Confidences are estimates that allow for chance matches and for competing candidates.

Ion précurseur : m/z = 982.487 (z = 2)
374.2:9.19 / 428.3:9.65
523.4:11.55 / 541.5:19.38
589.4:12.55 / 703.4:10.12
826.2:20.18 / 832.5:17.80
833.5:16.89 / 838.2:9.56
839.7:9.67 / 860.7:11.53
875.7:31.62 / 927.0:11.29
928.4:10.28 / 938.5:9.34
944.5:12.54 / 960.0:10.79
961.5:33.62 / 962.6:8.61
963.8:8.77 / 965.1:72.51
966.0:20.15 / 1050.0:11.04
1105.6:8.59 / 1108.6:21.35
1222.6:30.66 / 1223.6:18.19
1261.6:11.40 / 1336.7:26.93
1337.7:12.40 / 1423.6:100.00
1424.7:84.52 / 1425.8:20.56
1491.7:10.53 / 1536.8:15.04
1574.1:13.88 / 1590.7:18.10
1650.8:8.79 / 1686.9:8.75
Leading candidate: LTVNISNNFEEDDVINK, probability 0.99
Formula: C84H134N22O32
Calculated mass: 1962.9535 Da
Matched intensity: 68%
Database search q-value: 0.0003
Neutral mass: 1962.959 Da
Order not shown by the fragments: L1-T2, I15-K17
Peak identities:
374.2: y3
428.3: b4
523.4: b5-18
541.5: b5
703.4: y6
826.2: y14^2
832.5: y7
875.7: y15^2
944.5: y8-17
961.5: y8
962.6: y8 13C
1108.6: y9
1222.6: y10
1223.6: y10 13C
1261.6: b11
1336.7: y11
1337.7: y11 13C
1423.6: y12
1424.7: y12 13C
1491.7: b13
1536.8: y13
1590.7: b14
1650.8: y14
1686.9: b15-17

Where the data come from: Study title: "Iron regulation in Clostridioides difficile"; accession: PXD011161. Sample organism: Clostridioides difficile 050-P50-2011. Recorded for this sample: material: cells (cytoplasmic proteome); genotype: wild type; treatment: low iron; dose: 0.2 µM iron; time: exponential growth phase; medium: Clostridium difficile minimal medium (CDMM). Cleaved with trypsin. How were the spectra acquired? On LTQ Orbitrap Elite, using CID. MS2 resolution: low (0.5 m/z tolerance).